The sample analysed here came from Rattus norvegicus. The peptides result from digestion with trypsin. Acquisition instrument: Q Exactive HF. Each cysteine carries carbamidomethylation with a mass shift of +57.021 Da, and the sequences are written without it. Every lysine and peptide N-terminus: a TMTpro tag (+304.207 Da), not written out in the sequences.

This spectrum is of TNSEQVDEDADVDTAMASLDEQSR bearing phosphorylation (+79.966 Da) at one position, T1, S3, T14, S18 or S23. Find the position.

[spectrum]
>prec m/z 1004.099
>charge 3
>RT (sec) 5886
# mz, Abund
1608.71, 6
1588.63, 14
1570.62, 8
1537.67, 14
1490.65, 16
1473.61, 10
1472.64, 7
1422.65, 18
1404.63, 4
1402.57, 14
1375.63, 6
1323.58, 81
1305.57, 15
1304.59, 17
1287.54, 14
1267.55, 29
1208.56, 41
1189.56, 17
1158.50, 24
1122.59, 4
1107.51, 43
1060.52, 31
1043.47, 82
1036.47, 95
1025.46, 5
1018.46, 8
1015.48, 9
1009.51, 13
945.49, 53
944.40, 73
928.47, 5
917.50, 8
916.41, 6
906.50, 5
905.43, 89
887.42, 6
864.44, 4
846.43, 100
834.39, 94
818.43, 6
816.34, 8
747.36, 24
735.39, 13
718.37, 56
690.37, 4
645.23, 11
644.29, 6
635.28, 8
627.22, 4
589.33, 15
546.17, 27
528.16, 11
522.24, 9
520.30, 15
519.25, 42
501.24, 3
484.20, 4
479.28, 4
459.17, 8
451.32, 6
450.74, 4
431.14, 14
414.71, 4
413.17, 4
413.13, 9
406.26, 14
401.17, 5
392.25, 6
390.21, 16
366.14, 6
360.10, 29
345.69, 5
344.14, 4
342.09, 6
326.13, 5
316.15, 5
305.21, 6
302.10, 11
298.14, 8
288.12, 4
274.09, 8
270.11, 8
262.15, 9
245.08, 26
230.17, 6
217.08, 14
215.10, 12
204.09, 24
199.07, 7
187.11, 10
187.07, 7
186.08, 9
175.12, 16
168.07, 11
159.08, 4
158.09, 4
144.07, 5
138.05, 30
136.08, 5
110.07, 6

Modification site S3, peptide TNS(+79.97)EQVDEDADVDTAMASLDEQSR. Evidence: b1 at 406.26 and b2 at 520.30. Fits S3. Does not fit T1. Putting the modification on S3 matches b5 at 944.40, b6 at 1043.47 and y12 at 1323.58; putting it on T14 does not. The evidence from y7 at 834.39, y8 at 905.43 and y9 at 1036.47 fits S3 and not S18.

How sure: very strong, 99%
Ion assignments: [(846.43, "b5-H3PO4"), (1036.47, "y9"), (834.39, "y7"), (905.43, "y8"), (1043.47, "b6"), (1323.58, "y12"), (944.40, "b5"), (718.37, "b4-H3PO4"), (945.49, "b6-H3PO4"), (1107.51, "y10"), (519.25, "y4"), (1208.56, "y11"), (1060.52, "b7-H3PO4"), (360.10, "DED internal"), (245.08, "DE internal"), (747.36, "y6"), (1158.50, "b7"), (1422.65, "y13"), (1304.59, "b9-H3PO4"), (1189.56, "b8-H3PO4"), (175.12, "y1"), (1490.65, "b11-H3PO4"), (390.21, "y3"), (520.30, "b2"), (589.33, "b3-H3PO4"), (1305.57, "y12-H2O"), (1588.63, "b11"), (1287.54, "b8"), (217.08, "DT internal"), (1537.67, "y14"), (431.14, "DEDA internal"), (1402.57, "b9"), (406.26, "b1"), (215.10, "VD internal"), (302.10, "DAD internal"), (187.11, "VD-CO internal"), (1473.61, "b10"), (1015.48, "a6"), (262.15, "y2"), (459.17, "VDED internal"), (270.11, "DTA-H2O internal"), (1570.62, "b11-H2O"), (1018.46, "y9-H2O"), (816.34, "b4"), (298.14, "VDT-H2O internal"), (199.07, "DT-H2O internal"), (187.07, "DA internal"), (887.42, "y8-H2O"), (1375.63, "b10-H3PO4"), (342.09, "DED-H2O internal"), (916.41, "a5"), (1608.71, "y15"), (305.21, "intact tag"), (316.15, "VDT internal"), (1025.46, "b6-H2O"), (401.17, "DADV internal"), (344.14, "VDE internal"), (288.12, "DTA internal"), (159.08, "AS internal"), (158.09, "y1-NH3"), (501.24, "y4-H2O")]